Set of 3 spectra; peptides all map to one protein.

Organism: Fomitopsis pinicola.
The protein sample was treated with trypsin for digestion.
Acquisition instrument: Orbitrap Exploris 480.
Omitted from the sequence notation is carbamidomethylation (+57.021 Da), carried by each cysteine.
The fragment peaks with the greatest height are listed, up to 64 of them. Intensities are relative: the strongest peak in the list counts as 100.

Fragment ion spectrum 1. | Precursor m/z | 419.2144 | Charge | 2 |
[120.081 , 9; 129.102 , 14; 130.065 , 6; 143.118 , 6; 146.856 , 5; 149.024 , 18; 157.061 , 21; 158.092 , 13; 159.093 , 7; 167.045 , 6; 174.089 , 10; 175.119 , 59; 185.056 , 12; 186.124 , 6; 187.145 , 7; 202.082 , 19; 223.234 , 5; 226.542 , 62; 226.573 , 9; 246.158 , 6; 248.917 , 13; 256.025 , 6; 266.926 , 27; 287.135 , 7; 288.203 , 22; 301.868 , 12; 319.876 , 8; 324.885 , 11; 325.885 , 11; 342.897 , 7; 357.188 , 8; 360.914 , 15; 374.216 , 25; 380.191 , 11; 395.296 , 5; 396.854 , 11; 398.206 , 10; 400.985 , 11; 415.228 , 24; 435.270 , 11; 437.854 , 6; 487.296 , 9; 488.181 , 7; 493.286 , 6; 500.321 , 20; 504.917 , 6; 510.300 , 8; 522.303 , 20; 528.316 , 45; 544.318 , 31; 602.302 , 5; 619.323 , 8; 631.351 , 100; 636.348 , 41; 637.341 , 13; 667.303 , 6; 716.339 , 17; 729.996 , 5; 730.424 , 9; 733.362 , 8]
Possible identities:
* SNNSFLR (prob. 0.99)
Peak labels: y1 (175.119); y2 (288.203); y3 (435.270); y4 (522.303); y5 (636.348); b2 (202.082); y1-NH3 (158.092); y5-NH3 (619.323); y6-NH3 (733.362); b2-NH3 (185.056); a2 (174.089); F immonium (120.081)

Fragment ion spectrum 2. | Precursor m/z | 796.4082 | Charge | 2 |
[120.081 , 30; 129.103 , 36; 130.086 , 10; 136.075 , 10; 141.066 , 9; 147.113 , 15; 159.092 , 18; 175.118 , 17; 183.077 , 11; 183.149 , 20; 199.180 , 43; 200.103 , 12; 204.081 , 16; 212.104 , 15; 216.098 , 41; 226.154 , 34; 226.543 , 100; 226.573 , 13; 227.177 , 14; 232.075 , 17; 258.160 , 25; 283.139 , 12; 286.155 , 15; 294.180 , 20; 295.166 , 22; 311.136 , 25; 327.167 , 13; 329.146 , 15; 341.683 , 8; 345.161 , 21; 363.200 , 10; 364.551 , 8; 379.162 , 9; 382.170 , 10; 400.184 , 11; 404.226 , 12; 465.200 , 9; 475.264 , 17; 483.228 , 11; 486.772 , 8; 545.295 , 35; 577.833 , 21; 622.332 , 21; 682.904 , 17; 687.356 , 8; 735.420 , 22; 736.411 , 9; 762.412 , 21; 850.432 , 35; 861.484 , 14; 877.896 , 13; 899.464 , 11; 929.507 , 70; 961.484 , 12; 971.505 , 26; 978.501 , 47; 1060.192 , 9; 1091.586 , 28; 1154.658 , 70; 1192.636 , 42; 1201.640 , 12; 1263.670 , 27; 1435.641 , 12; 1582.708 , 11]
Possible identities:
* EAQATLQDIFATQR (prob. 0.99)
Peak labels: y1 (175.118); y3 (404.226); y4 (475.264); y5 (622.332); y6 (735.420); y8 (978.501); y9 (1091.586); y10 (1192.636); y11 (1263.670); b3 (329.146); b4 (400.184); y2-NH3 (286.155); y8-NH3 (961.484); b2-H2O (183.077); b3-H2O (311.136); b4-H2O (382.170); F immonium (120.081)

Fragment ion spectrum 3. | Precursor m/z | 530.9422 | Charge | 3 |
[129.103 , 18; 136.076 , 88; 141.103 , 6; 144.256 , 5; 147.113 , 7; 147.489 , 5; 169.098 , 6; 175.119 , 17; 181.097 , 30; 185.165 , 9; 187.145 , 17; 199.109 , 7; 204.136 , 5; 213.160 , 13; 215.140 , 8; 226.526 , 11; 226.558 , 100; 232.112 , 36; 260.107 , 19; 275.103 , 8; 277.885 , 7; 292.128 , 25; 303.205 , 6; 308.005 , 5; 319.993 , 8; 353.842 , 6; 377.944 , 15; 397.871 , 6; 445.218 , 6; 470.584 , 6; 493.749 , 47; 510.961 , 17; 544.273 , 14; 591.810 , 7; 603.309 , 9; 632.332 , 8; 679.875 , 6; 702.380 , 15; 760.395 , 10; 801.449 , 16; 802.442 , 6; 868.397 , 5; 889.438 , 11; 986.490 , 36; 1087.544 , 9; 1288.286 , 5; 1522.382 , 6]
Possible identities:
* YQVLTPEQEKAER (prob. 0.99)
Peak labels: y1 (175.119); y5 (632.332); y6 (760.395); y7 (889.438); y7^2 (445.218); y8 (986.490); y8^2 (493.749); y9 (1087.544); y9^2 (544.273); b2 (292.128); b6 (702.380); y10-H2O^2 (591.810); b2-NH3 (275.103); TP-H2O internal (181.097); VL-CO internal (185.165); LT-CO internal (187.145); TP internal (199.109); VL internal (213.160); LT internal (215.140); Y immonium (136.076)

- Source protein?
  Eukaryotic translation initiation factor 3 subunit C (NIP1, S8FND6, Fomitopsis schrenkii).

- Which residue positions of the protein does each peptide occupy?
  SNNSFLR (472-478), EAQATLQDIFATQR (541-554), YQVLTPEQEKAER (568-580).

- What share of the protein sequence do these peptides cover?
  covered=34; length=852 residues; coverage=4%